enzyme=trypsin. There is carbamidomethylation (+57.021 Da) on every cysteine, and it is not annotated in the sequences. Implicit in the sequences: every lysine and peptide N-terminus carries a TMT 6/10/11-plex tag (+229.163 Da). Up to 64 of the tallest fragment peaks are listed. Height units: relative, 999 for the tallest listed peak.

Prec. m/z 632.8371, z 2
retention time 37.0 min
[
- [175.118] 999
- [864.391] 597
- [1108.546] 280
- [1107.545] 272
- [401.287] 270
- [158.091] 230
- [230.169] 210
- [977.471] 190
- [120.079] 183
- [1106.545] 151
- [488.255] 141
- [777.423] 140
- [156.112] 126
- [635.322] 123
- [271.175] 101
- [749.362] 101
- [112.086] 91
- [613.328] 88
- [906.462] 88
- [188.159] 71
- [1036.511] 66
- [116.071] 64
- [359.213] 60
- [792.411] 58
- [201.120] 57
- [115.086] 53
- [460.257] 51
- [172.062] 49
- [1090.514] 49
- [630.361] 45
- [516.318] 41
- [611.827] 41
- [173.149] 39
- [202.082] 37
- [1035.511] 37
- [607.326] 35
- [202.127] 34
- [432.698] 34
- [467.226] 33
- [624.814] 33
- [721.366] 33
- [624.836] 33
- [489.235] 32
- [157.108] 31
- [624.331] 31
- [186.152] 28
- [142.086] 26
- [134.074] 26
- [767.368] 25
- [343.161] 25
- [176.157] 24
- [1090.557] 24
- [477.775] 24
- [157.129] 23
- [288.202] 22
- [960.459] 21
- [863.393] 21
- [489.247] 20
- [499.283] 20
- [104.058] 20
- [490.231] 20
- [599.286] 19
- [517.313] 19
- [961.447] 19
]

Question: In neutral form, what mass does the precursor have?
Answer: Computed: 1263.660 Da. Method: (m/z − 1.00728) × 2.

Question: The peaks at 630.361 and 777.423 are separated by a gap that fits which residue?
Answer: With a residue mass of 147.068, phenylalanine (F) matches the gap of 147.062.

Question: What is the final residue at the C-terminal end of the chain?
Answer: Residue: arginine (R).

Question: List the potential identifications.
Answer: EEFNDLLR - 99%

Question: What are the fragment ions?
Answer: 112.086 -> immonium R-NH3 | 120.079 -> immonium F | 157.108 -> y_1-H2O | 158.091 -> y_1-NH3 | 175.118 -> y_1 | 230.169 -> intact tag | 271.175 -> y_2-NH3 | 288.202 -> y_2 | 343.161 -> internal-NDL | 359.213 -> b_1 | 401.287 -> y_3 | 460.257 -> a_2 | 488.255 -> b_2 | 490.231 -> internal-FNDL | 499.283 -> y_4-NH3 | 516.318 -> y_4 | 607.326 -> a_3 | 613.328 -> y_5-NH3 | 624.331 -> precursor-NH3(2+) | 624.836 -> precursor-NH3(2+)+i | 630.361 -> y_5 | 635.322 -> b_3 | 721.366 -> a_4 | 749.362 -> b_4 | 777.423 -> y_6 | 864.391 -> b_5 | 906.462 -> y_7 | 960.459 -> b_6-NH3 | 977.471 -> b_6 | 1090.557 -> b_7

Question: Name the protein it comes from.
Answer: EF-hand domain-containing protein (HaLaN_00896, A0A699YK00, Haematococcus lacustris), residues 246 to 253.

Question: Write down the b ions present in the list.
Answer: b1, b2, b3, b4, b5, b6 and b7.

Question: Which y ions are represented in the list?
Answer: y1, y2, y3, y4, y5, y6 and y7.